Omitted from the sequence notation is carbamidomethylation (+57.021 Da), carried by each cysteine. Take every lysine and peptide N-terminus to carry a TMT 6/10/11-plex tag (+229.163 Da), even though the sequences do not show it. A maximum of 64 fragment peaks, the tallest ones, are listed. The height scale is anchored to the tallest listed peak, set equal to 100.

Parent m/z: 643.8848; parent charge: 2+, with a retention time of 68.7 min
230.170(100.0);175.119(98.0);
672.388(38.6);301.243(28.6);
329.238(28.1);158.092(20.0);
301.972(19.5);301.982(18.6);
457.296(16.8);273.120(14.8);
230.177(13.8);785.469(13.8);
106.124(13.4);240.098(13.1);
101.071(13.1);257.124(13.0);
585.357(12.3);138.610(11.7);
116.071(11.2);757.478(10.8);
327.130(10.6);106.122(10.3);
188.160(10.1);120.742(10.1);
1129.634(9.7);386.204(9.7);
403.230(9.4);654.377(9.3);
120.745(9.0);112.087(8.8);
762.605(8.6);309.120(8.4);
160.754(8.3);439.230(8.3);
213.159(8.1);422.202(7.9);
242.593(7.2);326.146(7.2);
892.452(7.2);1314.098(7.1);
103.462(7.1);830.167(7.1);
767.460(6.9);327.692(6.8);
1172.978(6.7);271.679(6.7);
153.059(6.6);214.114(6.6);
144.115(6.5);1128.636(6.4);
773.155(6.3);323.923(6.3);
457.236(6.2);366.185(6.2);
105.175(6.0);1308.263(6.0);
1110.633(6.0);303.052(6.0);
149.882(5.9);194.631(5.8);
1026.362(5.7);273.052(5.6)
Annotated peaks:
ion	m/z
whole tag	230.170
y1	175.119
b4	672.388
a1	301.243
b1	329.238
y1-NH3	158.092
b2	457.296
y2-NH3	273.120
b5	785.469
imm Q	101.071
b3	585.357
a5	757.478
y3-NH3	386.204
y3	403.230
b4-H2O	654.377
imm R-NH3	112.087
b5-H2O	767.460
First choice: VQQSLVLDR
Assignment confidence: 99%
Mods: only the fixed ones
Monoisotopic mass: 1285.7557 Da
Mass error: -0.5 ppm
Bond coverage: 7 of 8
From protein: Protein MBD-R2 (MBD-R2, Q9VGA4)
Residues: 1096-1104
Protein's organism: Drosophila melanogaster
Neutral mass: 1285.755 Da
Order not shown by the fragments: L7-D8

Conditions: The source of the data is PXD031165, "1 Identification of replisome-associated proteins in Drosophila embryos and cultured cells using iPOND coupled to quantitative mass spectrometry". The sample was obtained from Drosophila melanogaster. Sample conditions: material: whole embryos; time: 3-5 h after egg laying (post-MZT); extract: iPOND streptavidin pull-down of EdU-labelled nascent chromatin; multiplexed conditions: EdU pulse and thymidine chase replicates. Digestion was done with trypsin. Precursor fragmentation: HCD.